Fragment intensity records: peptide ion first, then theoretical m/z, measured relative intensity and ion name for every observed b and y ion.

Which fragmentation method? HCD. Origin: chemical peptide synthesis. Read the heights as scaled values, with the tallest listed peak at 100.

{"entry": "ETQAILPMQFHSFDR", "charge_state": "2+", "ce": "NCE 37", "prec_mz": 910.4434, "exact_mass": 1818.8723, "ions": {"175.119": [18, "y1"],"231.098": [1, "b2"],"359.156": [20, "b3"],"430.193": [33, "b4"],"437.214": [3, "y3"],"524.246": [11, "y4"],"534.240": [1, "y8 2+"],"543.277": [6, "b5"],"582.766": [8, "y9 2+"],"661.305": [14, "y5"],"808.374": [11, "y6"],"936.432": [8, "y7"],"1067.473": [6, "y8"],"1164.526": [100, "y9"],"1277.609": [39, "y10"],"1390.694": [11, "y11"],"1461.731": [6, "y12"]}}

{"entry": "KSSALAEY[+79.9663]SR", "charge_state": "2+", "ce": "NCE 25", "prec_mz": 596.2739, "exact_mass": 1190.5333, "ions": {"175.119": [5, "y1"],"216.134": [21, "b2"],"262.151": [4, "y2"],"303.166": [6, "b3"],"374.203": [16, "b4"],"409.676": [1, "y6 2+"],"487.287": [33, "b5"],"488.710": [2, "y8 2+"],"505.181": [22, "y3"],"532.226": [3, "y9 2+"],"558.325": [18, "b6"],"634.223": [37, "y4"],"687.367": [10, "b7"],"705.260": [100, "y5"],"818.344": [44, "y6"],"889.382": [22, "y7"],"976.414": [59, "y8"],"1017.429": [3, "b9"],"1063.446": [97, "y9"]}}

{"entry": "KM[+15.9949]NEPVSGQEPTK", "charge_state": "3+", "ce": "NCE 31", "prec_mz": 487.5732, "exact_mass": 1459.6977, "ions": {"147.113": [3, "y1"],"248.160": [3, "y2"],"260.115": [6, "b4 2+"],"276.138": [1, "b2"],"308.642": [17, "b5 2+"],"345.213": [30, "y3"],"373.688": [4, "y7 2+"],"390.181": [3, "b3"],"401.692": [2, "b7 2+"],"471.748": [2, "y9 2+"],"474.256": [5, "y4"],"519.223": [67, "b4"],"602.314": [5, "y5"],"616.276": [18, "b5"],"659.336": [19, "y6"],"715.344": [10, "b6"],"746.368": [100, "y7"],"845.436": [5, "y8"]}}

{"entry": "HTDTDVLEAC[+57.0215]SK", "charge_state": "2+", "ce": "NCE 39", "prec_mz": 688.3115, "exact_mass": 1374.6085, "ions": {"147.113": [80, "y1"],"234.145": [100, "y2"],"239.114": [93, "b2"],"354.141": [16, "b3"],"394.175": [89, "y3"],"455.188": [6, "b4"],"465.213": [74, "y4"],"570.215": [61, "b5"],"594.255": [35, "y5"],"669.284": [74, "b6"],"707.339": [36, "y6"],"782.368": [42, "b7"],"806.408": [17, "y7"],"911.411": [17, "b8"],"982.448": [12, "b9"],"1137.509": [10, "y10"],"1238.557": [6, "y11"]}}

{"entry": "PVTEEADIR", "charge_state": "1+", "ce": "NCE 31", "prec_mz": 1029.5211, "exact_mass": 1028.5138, "ions": {"175.119": [18, "y1"],"288.203": [100, "y2"],"298.176": [3, "b3"],"427.219": [4, "b4"],"474.267": [9, "y4"],"556.261": [6, "b5"],"603.310": [10, "y5"],"627.298": [3, "b6"],"742.325": [15, "b7"],"855.409": [4, "b8"]}}

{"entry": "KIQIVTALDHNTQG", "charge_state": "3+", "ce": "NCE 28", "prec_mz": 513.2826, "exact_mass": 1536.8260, "ions": {"204.098": [7, "y2"],"242.186": [7, "b2"],"291.702": [11, "b5 2+"],"305.146": [2, "y3"],"342.226": [27, "b6 2+"],"370.245": [20, "b3"],"377.745": [2, "b7 2+"],"483.329": [100, "b4"],"560.330": [10, "b10 2+"],"582.397": [48, "b5"],"617.351": [34, "b11 2+"],"667.875": [71, "b12 2+"],"671.274": [7, "y6"],"683.445": [20, "b6"],"731.904": [7, "b13 2+"],"754.482": [33, "b7"],"784.358": [8, "y7"],"855.396": [7, "y8"],"956.443": [7, "y9"],"982.593": [5, "b9"],"1119.652": [2, "b10"]}}

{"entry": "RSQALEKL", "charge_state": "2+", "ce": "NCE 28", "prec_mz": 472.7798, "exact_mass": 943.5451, "ions": {"132.102": [5, "y1"],"222.122": [2, "b4 2+"],"260.197": [19, "y2"],"343.185": [1, "b6 2+"],"372.199": [2, "b3"],"389.239": [4, "y3"],"407.233": [4, "b7 2+"],"443.236": [14, "b4"],"556.320": [38, "b5"],"685.363": [100, "b6"],"813.458": [9, "b7"]}}

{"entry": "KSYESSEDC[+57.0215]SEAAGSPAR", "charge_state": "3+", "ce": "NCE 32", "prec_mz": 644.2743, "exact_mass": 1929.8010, "ions": {"175.119": [8, "y1"],"216.134": [1, "b2"],"279.653": [1, "y6 2+"],"343.209": [20, "y3"],"379.198": [3, "b3"],"430.241": [14, "y4"],"463.691": [7, "b8 2+"],"487.262": [100, "y5"],"508.240": [11, "b4"],"543.706": [1, "b9 2+"],"558.299": [77, "y6"],"587.222": [3, "b10 2+"],"595.272": [6, "b5"],"629.337": [72, "y7"],"651.743": [4, "b11 2+"],"682.304": [5, "b6"],"758.379": [16, "y8"],"811.347": [12, "b7"],"845.411": [13, "y9"],"926.374": [23, "b8"],"1086.404": [13, "b9"],"1173.436": [9, "b10"],"1302.479": [5, "b11"]}}

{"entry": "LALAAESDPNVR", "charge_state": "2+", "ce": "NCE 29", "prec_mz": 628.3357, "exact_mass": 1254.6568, "ions": {"175.119": [21, "y1"],"185.128": [75, "b2"],"298.213": [42, "b3"],"369.250": [16, "b4"],"440.287": [4, "b5"],"444.215": [3, "y8 2+"],"485.283": [100, "y4"],"536.275": [7, "y10 2+"],"569.329": [2, "b6"],"571.794": [2, "y11 2+"],"600.310": [15, "y5"],"687.342": [46, "y6"],"816.385": [55, "y7"],"887.422": [91, "y8"],"958.459": [76, "y9"],"1071.543": [20, "y10"],"1142.580": [5, "y11"]}}

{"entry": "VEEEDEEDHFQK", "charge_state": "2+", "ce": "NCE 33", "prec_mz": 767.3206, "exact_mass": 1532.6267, "ions": {"147.113": [15, "y1"],"229.118": [100, "b2"],"358.161": [24, "b3"],"422.240": [21, "y3"],"559.299": [22, "y4"],"602.230": [10, "b5"],"653.265": [14, "y10 2+"],"674.326": [24, "y5"],"717.786": [14, "y11 2+"],"803.368": [24, "y6"],"932.411": [21, "y7"],"1047.438": [42, "y8"],"1112.401": [8, "b9"],"1176.480": [34, "y9"],"1305.523": [42, "y10"],"1434.566": [13, "y11"]}}